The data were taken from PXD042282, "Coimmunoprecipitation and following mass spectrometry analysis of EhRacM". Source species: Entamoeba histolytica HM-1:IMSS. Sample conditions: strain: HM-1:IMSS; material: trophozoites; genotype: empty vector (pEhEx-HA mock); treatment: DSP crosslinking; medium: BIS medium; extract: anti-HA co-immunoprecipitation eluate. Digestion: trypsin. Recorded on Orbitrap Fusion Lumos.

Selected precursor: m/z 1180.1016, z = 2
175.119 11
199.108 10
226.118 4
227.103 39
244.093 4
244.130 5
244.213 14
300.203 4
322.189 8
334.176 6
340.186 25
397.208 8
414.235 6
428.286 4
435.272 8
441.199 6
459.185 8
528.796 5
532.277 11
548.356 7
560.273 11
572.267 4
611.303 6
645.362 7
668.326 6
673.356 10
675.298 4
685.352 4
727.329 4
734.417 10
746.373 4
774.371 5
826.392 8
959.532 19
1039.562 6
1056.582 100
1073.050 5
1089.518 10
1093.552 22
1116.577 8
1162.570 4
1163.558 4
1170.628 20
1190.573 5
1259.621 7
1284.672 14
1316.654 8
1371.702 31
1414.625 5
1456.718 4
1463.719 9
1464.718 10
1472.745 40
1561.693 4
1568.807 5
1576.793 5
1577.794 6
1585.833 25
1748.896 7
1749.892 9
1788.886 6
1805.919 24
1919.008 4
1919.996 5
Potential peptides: {"DVPELGYLTSNNPPQGELLFR": "secure"}
PTMs: none
Explained intensity: 70%
Backbone bonds with an ion: 16 of 20
Taxon: Entamoeba histolytica
Observed mass: 2358.189 Da
Fragment matches:
- y1, 175.119
- int(PE-CO), 199.108
- int(PQ), 226.118
- int(PE), 227.103
- y2, 322.189
- int(LGY), 334.176
- int(PEL), 340.186
- int(PELG), 397.208
- y3, 435.272
- b4, 441.199
- y4, 548.356
- int(PELGY), 560.273
- b6, 611.303
- int(PELGYL), 673.356
- y6, 734.417
- a7, 746.373
- b7, 774.371
- y8, 959.532
- y9-NH3, 1039.562
- y9, 1056.582
- y19(2+), 1073.050
- y10, 1170.628
- y11, 1284.672
- y12, 1371.702
- y13, 1472.745
- y14-NH3, 1568.807
- y14, 1585.833
- y15, 1748.896
- y15 13C, 1749.892
- y16-NH3, 1788.886
- y16, 1805.919
- y17, 1919.008
- y17 13C, 1919.996